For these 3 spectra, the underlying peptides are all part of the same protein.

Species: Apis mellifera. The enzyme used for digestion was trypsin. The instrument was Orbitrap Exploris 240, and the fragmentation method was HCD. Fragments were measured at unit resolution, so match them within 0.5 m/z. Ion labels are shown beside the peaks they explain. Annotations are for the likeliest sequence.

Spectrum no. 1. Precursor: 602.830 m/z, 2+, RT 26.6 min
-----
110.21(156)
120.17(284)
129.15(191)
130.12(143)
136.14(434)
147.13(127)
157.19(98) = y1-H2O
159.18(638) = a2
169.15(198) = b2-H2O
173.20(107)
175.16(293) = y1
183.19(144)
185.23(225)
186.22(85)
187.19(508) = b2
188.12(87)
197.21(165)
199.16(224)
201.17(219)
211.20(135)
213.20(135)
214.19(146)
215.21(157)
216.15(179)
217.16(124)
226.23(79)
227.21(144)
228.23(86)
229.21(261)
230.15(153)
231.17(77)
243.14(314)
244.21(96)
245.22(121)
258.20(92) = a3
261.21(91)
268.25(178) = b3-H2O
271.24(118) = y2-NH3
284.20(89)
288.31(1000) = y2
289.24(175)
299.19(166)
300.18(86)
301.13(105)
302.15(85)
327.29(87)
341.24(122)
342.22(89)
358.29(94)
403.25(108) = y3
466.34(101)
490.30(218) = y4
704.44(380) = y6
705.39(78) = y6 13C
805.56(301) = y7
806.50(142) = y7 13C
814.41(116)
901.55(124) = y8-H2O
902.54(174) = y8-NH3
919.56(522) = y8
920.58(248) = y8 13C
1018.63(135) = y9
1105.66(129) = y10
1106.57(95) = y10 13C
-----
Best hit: VSVNTTLSDLR (firm)

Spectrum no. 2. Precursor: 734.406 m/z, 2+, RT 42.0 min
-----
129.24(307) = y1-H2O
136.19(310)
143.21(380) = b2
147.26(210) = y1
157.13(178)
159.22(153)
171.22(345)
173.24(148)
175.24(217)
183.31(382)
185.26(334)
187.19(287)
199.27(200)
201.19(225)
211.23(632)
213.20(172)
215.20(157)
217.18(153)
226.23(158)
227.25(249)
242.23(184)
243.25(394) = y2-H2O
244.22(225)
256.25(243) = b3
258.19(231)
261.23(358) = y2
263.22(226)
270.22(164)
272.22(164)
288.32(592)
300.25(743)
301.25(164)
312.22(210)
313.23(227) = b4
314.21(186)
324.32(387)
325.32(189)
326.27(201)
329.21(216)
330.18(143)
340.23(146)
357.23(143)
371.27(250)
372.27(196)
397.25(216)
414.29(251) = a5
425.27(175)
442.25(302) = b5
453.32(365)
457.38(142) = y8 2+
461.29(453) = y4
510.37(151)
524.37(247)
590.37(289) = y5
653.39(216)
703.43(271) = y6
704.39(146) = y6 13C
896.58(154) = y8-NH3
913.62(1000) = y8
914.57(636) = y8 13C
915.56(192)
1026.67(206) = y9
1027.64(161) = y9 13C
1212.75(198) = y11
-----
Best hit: AALGELPLLEAENK (firm)

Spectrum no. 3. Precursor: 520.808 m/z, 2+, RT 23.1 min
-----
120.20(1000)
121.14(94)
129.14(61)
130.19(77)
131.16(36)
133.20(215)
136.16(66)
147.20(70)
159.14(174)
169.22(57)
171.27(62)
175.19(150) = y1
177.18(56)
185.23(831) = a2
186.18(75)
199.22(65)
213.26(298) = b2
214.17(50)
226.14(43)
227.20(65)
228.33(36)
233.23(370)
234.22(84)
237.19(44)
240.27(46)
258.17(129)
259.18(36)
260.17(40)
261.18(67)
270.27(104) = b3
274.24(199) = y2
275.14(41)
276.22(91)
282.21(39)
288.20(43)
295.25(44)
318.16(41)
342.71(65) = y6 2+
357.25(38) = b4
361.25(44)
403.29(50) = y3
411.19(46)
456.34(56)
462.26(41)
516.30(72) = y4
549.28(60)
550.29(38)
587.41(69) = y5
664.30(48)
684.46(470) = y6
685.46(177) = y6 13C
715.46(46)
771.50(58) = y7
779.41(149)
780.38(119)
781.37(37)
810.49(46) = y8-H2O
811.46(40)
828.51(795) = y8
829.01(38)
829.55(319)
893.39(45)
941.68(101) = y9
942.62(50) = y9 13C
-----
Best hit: VLGSPALEVR (firm)

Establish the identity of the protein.
Coatomer subunit beta (LOC725057, A0A7M7MM85).

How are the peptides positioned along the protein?
VLGSPALEVR (329-338), AALGELPLLEAENK (481-494), VSVNTTLSDLR (852-862).

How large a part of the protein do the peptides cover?
Covered: 35 of 957 residues = 4%.